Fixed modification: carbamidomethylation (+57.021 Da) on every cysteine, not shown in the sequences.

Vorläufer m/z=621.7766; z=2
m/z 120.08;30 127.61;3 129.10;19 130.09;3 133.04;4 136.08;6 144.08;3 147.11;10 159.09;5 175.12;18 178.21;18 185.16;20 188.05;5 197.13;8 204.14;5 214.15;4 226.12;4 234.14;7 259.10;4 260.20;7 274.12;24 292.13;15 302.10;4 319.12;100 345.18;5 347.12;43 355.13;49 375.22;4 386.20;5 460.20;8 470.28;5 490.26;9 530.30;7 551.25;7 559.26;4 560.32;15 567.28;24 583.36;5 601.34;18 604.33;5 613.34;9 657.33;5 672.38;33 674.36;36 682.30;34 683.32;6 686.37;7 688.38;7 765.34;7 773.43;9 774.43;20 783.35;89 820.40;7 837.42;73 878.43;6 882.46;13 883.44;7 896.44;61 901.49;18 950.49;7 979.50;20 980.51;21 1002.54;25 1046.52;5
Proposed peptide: CWITN(+0.98)GFESK (99%)
Modified residues: deamidation on N5
Formula: C55H79N13O18S
Theoretical neutral mass: 1241.5387 Da
Precursor error: -0.0 ppm
Order taken from the database: C1-W2, G6-E8
Peak identities:
m/z 120.08: Imm-F
m/z 129.10: y1-H2O
m/z 130.09: y1-NH3
m/z 133.04: a1
m/z 147.11: y1
m/z 159.09: Imm-W
m/z 234.14: y2
m/z 319.12: a2
m/z 345.18: y3-H2O
m/z 347.12: b2
m/z 460.20: b3
m/z 567.28: y5
m/z 682.30: y6
m/z 765.34: y7-H2O
m/z 783.35: y7
m/z 878.43: y8-H2O
m/z 896.44: y8

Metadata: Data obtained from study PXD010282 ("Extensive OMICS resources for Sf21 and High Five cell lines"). Organisms in this study: Spodoptera frugiperda and Trichoplusia ni. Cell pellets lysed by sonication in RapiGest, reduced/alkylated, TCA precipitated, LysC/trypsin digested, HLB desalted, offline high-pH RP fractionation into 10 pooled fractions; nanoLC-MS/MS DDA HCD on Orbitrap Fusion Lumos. The sample: strain: High Five; material: cells; extract: tryptic peptides, high pH reversed-phase prefractionated; method: MaxQuant Andromeda peak list, HCD FTMS. Digest: trypsin. Fragments with a clear isotope pattern were recalculated as singly charged ions.